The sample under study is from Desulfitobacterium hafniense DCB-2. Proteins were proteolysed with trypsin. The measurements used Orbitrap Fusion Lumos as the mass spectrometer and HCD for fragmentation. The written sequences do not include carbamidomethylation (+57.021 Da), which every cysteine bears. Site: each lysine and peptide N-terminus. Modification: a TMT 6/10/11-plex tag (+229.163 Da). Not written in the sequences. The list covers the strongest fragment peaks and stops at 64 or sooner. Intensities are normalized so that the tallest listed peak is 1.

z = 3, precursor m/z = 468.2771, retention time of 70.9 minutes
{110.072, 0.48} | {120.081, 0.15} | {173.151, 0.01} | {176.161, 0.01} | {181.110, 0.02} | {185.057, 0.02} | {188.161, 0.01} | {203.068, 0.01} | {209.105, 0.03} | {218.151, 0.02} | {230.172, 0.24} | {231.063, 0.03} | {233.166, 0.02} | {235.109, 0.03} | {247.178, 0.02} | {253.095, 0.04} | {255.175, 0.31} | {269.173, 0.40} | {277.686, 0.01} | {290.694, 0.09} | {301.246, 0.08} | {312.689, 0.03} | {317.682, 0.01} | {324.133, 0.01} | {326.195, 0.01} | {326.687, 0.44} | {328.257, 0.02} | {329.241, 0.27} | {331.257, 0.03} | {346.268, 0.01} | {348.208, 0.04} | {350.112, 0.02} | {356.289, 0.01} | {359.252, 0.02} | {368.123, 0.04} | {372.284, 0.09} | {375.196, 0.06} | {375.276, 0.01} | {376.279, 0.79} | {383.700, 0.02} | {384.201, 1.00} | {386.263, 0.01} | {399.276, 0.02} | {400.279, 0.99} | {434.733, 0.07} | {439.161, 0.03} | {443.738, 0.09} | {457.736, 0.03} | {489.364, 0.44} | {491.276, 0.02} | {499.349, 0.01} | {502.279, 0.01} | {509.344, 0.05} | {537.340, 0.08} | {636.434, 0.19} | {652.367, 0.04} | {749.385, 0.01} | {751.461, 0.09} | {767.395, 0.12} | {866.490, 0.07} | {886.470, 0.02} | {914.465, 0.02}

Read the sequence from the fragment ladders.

Precursor: m/z 468.2771; charge: 3+; neutral mass: 1401.809 Da.

Reading the y ions from the C-terminus, with water plus a proton (19.018) as the start:
y1 376.279: +357.261 = K(+229.16)
y2 489.364: +113.085 = L/I
y3 636.434: +147.070 = F
y4 751.461: +115.027 = D
y5 866.490: +115.029 = D
From the last y ion to the whole peptide (MH+): 536.33 = a stretch that the mass alone does not identify

Reading from the N-terminal end, the b series starts at a proton (1.007):
b1 329.241: +328.234 = V with the terminal +229.16
b2 400.279: +71.038 = A
b3 537.340: +137.061 = H
b4 652.367: +115.027 = D
b5 767.395: +115.028 = D
b6 914.465: +147.070 = F
Delta (MH+ - H2O - last b): 470.34 = possibly K(+229.16) + L/I

VAHDDFIK is the matched peptide, and its calculated mass is 1401.802 Da. The steps do not tell L from I, so the letters chosen there are not shown by the ladders.

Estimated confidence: 99%
Marked peaks: b5^2 384.201; b2 400.279; y1 376.279; imm(H) 110.072; y2 489.364; b4^2 326.687; b3^2 269.173; b1 329.241; cleaved tag 230.172; y3 636.434; imm(F) 120.081; b5 767.395; y4 751.461; a2 372.284; a1 301.246; b3 537.340; y5 866.490; b5-H2O^2 375.196; a3 509.344; internal HDD 368.123; b4 652.367; internal HD 253.095; b6^2 457.736; internal DD 231.063; internal AH 209.105; internal AHDD 439.161; y1-NH3 359.252; a6 886.470; internal AH-CO 181.110; b6 914.465; internal AHD 324.133; internal DD-CO 203.068; b4-H2O^2 317.682; y6^2 502.279; b5-H2O 749.385